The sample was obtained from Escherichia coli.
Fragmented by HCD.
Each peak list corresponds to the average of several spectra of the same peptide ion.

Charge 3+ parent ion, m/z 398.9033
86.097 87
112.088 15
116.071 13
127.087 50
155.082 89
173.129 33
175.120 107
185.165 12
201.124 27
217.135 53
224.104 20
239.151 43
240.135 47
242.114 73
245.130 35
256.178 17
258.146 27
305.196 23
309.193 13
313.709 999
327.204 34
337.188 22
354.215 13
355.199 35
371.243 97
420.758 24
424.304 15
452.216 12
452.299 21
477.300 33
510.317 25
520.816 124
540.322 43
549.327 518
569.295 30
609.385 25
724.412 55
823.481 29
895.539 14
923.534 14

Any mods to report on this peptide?
No, none to report.

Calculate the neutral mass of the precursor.
1193.688 Da, found by subtracting 1.00728 from the m/z and multiplying the difference by 3.

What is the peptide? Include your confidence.
* PGSLVDVRPVR (confidence 99%)

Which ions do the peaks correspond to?
313.709 [y_5^2] | 549.327 [y_10^2] | 520.816 [y_9^2] | 175.120 [y_1] | 371.243 [y_3] | 155.082 [b_2] | 86.097 [imm(L/I)] | 242.114 [b_3] | 724.412 [y_6-NH3] | 127.087 [a_2] | 240.135 [int. GSL-H2O] | 540.322 [y_10-H2O^2] | 355.199 [b_4] | 327.204 [a_4] | 173.129 [int. SL-CO] | 477.300 [y_8^2] | 569.295 [b_6] | 823.481 [y_7-NH3] | 201.124 [int. SL] | 258.146 [int. GSL] | 510.317 [y_4-NH3] | 609.385 [y_5-NH3] | 420.758 [y_7^2] | 305.196 [y_5-NH3^2] | 337.188 [b_4-H2O] | 452.299 [int. VRPV] | 224.104 [b_3-H2O] | 256.178 [y_2-H2O] | 112.088 [imm(R-NH3)] | 354.215 [y_3-NH3]

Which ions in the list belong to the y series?
y1, y3, y5, y7, y8, y9 and y10.

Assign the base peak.
The ion y_5^2 gives the peak at m/z 313.709; it corresponds to the last 5 residues (VRPVR), charge 2+.

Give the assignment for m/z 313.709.
mz=313.709; ion=y_5^2; description=the last 5 residues (VRPVR), charge 2+

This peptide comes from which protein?
Small ribosomal subunit protein bS1 (rpsA, P0AG67), residues 132 to 142.